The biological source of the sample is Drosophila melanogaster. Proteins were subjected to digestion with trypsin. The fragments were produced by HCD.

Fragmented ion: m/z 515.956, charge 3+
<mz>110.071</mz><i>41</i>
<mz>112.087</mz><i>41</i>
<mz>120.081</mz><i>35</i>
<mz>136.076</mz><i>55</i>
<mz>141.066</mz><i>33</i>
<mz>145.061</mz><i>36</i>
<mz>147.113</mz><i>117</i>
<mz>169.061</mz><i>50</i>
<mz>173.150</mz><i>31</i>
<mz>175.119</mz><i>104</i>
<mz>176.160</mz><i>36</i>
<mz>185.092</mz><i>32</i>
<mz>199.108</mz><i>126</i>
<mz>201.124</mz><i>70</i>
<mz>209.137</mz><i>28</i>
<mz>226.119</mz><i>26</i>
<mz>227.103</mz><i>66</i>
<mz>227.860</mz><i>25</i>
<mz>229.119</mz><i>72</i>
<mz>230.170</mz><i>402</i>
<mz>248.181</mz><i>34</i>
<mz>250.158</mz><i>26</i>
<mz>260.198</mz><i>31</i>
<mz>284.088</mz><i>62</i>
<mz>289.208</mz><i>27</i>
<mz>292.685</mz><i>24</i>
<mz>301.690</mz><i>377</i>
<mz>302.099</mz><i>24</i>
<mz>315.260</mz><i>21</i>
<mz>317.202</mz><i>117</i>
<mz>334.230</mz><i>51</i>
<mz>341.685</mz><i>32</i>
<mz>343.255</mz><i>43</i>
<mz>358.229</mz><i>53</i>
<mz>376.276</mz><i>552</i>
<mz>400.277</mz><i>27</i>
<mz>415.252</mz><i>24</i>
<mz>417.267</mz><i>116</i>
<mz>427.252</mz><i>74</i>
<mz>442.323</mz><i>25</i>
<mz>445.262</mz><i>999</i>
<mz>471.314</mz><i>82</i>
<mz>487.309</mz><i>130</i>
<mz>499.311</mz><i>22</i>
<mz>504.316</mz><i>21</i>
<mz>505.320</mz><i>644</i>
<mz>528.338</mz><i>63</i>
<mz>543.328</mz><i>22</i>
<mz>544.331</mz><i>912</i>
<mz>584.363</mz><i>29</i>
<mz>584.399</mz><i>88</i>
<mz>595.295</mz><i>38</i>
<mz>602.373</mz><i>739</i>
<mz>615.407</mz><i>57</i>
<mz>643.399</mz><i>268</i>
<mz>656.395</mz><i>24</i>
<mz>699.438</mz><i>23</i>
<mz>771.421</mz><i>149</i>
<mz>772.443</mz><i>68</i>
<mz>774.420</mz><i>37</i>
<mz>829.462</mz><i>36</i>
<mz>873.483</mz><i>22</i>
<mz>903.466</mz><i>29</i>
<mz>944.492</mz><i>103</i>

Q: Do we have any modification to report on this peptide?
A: Yes. Modification list: a TMT 6/10/11-plex tag on the N-terminus and a TMT 6/10/11-plex tag on K10.

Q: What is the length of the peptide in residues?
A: 10 residues.

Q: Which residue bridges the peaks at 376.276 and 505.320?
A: Gap: 129.044 | Match: glutamate (E) | Residue mass: 129.043

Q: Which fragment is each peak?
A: 199.108 [int(PE-CO)] | 201.124 [int(VE-CO)] | 227.103 [int(PE)] | 229.119 [int(VE)] | 230.170 [whole tag] | 284.088 [int(EGD-H2O)] | 289.208 [a1] | 292.685 [y3-H2O++] | 301.690 [y3++] | 302.099 [int(EGD)] | 317.202 [b1] | 376.276 [y1] | 417.267 [a2] | 427.252 [b2-H2O] | 445.262 [b2] | 487.309 [y2-H2O] | 505.320 [y2] | 544.331 [b3] | 584.363 [y3-H2O] | 602.373 [y3] | 615.407 [a4] | 643.399 [b4] | 772.443 [b5] | 774.420 [y5] | 829.462 [b6] | 903.466 [y6] | 944.492 [b7]

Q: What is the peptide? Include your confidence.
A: [+229.1629]-SQVVEGDPEK[+229.1629], 99%

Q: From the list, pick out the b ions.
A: b1, b2, b3, b4, b5, b6 and b7.

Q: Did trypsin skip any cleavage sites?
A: There are none.